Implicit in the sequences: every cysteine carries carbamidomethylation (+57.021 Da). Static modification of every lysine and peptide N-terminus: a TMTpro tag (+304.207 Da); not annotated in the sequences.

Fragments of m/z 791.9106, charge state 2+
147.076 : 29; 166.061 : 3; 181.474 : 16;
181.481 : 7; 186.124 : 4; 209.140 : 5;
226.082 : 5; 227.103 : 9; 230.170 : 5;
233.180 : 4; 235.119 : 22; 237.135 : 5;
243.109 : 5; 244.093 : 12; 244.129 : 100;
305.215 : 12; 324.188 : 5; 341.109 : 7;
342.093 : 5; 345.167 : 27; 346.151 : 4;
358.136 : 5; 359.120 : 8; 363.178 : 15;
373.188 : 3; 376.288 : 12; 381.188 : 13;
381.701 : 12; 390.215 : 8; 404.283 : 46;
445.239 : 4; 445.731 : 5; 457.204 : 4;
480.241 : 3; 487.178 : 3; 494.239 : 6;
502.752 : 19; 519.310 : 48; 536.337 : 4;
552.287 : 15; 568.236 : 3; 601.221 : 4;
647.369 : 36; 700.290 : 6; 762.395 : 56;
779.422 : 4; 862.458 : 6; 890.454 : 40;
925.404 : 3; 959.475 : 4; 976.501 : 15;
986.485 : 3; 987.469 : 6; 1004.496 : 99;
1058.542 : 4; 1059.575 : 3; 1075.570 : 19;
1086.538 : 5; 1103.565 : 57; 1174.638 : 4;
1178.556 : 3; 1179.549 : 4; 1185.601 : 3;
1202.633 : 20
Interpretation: VDQDQNVVHPQ
Confidence in the match: 99%
Mods: only the fixed ones | Chemical formula: C61[13C]7H108N18[15N]2O23 | Explained intensity: 78% | Backbone bonds with an ion: 10 of 10 | Neutral mass: 1581.807 Da | Order not shown by the fragments: none
Explained peaks:
* 147.08 = y1+
* 209.14 = VH-CO internal
* 227.10 = y2-NH3+
* 235.12 = HP internal
* 237.14 = VH internal
* 243.11 = QN internal
* 244.09 = DQ internal
* 244.13 = y2+
* 305.22 = cleaved tag
* 358.14 = DQN internal
* 359.12 = DQD internal
* 363.18 = y3-H2O+
* 376.29 = a1+
* 381.19 = y3+
* 404.28 = b1+
* 457.20 = DQNV internal
* 487.18 = DQDQ internal
* 519.31 = b2+
* 647.37 = b3+
* 762.40 = b4+
* 862.46 = a5+
* 890.45 = b5+
* 976.50 = a6+
* 986.49 = b6-H2O+
* 987.47 = b6-NH3+
* 1004.50 = b6+
* 1075.57 = a7+
* 1086.54 = b7-NH3+
* 1103.57 = b7+
* 1174.64 = a8+
* 1179.55 = y10+
* 1185.60 = b8-NH3+
* 1202.63 = b8+

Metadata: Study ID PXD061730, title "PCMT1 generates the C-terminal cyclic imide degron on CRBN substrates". Organisms in this study: Homo sapiens and Mus musculus. Protease for the digest: trypsin. The instrument was Orbitrap Eclipse, and the fragmentation method was HCD.